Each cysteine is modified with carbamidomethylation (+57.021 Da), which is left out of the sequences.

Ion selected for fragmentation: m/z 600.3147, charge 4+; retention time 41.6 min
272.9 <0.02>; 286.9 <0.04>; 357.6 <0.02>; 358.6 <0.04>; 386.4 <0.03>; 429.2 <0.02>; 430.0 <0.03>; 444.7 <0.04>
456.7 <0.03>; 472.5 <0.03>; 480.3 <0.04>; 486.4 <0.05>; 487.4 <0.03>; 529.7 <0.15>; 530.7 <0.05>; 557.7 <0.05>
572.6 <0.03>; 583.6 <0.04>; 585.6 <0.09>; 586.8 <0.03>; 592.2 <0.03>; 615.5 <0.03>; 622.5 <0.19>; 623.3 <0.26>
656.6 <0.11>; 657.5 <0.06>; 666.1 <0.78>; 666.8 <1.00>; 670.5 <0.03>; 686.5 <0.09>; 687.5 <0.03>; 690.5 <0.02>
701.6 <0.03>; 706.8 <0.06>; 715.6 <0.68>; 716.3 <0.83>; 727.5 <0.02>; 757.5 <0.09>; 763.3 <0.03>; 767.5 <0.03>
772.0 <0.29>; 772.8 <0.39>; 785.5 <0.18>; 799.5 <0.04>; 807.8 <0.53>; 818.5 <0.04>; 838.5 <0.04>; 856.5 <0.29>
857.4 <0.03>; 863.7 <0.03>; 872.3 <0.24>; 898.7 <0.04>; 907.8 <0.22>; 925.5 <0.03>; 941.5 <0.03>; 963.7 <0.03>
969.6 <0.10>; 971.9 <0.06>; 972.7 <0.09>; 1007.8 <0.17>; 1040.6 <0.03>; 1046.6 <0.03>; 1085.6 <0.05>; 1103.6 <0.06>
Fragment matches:
529.7 y9++
622.5 y10++ +W
666.1 y11++ +S
715.6 y12++ +V
772.0 y13++ +L
807.8 y14++ +A
872.3 y15++ +E
907.8 y16++ +A
1007.8 y18++ +AE
656.6 b7
785.5 b8 +E
856.5 b9 +A
969.6 b10 +L
670.5 y6-NH3
838.5 b9-H2O
757.5 a8
657.5 b7 iso1
857.4 b9 iso1
First choice: VADVAEAEALVSWVRDNEGVLR (confident, 99%)
Formula: C104H168N30O35
Calculated mass: 2397.2288 Da
Share of listed intensity explained: 51%
Cleavages seen: 9 of 21
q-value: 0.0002
Measured neutral mass: 2397.230 Da
Residues whose order the peaks leave open: V1-V4, A5-E6, V14-R22

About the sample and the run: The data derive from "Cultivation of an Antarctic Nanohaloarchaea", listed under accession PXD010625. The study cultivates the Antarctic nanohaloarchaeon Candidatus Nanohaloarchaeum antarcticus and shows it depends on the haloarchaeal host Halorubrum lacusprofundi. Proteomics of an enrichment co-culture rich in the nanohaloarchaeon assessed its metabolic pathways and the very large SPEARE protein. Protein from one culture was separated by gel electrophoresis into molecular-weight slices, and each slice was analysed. Sample conditions: run type: fraction series; organism: Candidatus Nanohaloarchaeum antarcticus with Halorubrum lacusprofundi (enrichment co-culture); material: cells (whole cell protein extract); extract: SDS-PAGE gel slice, in-gel trypsin digest; fraction: gel slice 52-95 kDa. The digesting enzyme was trypsin. The instrument in this experiment was Orbitrap Fusion Lumos. MS2 resolution: low (0.5 m/z tolerance).